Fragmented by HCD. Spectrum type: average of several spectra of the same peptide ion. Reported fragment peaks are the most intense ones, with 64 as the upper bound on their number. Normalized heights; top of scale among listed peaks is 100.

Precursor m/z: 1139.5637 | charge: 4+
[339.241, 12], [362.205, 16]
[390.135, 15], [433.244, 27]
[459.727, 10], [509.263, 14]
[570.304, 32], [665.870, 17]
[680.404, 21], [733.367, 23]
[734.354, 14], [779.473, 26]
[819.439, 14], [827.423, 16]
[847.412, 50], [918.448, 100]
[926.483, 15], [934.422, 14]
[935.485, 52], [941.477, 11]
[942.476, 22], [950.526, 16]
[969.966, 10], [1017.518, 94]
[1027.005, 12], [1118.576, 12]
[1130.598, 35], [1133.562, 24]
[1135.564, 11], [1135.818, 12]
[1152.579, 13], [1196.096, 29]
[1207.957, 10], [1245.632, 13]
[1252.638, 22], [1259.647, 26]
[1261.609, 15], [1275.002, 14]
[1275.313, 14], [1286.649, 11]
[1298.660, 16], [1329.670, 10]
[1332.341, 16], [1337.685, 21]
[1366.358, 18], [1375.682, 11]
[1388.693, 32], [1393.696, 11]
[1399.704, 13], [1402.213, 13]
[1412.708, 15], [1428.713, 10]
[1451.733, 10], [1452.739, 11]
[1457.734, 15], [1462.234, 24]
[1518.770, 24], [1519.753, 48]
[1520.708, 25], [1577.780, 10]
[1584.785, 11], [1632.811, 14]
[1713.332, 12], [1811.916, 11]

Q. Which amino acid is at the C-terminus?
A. Lysine, written K.

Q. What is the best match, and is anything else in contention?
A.
#1 ANSSTTTAAEPLKMSYVEGLLSSNQKDVLMEEIVANYHANTK (confident, 99%)

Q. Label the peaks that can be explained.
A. internal-PLK (339.241), y3 (362.205), internal-MEE (390.135), y4 (433.244), y8++ (459.727), y9++ (509.263), y5 (570.304), y6 (733.367), y7 (847.412), y8 (918.448), b10 (934.422), b19++ (969.966), y9 (1017.518), y10 (1130.598), y20++ (1152.579), y21++ (1196.096), y32+++ (1207.957), y22++ (1252.638), y11 (1259.647), y24++ (1337.685), y12 (1388.693), y25-NH3++ (1393.696), y25++ (1402.213), b27++ (1412.708), y26++ (1451.733), b28++ (1462.234), b29++ (1518.770), y13 (1519.753), y14 (1632.811), b32++ (1713.332)